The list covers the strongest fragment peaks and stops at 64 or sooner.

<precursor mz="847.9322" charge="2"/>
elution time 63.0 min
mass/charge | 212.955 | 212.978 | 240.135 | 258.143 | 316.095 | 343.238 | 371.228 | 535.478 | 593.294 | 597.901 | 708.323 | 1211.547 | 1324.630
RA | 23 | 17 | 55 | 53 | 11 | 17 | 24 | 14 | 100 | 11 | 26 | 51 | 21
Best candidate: GSLLIDSSTIDP[Oxidation]M[Oxidation]VSK
Estimated confidence: 0.40
Explained peaks:
ion	m/z
b3-H2O	240.135
b3	258.143
b4	371.228
y5	593.294
y6	708.323
y11	1211.547
y12	1324.630

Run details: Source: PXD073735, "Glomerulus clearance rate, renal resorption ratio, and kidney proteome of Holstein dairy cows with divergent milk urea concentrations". Material from Bos taurus was analysed. Experimental condition: strain: German Holstein; material: kidney cortex and medulla; medium: total mixed ration, 15% crude protein. The digestion used trypsin. Acquisition instrument: Q Exactive HF.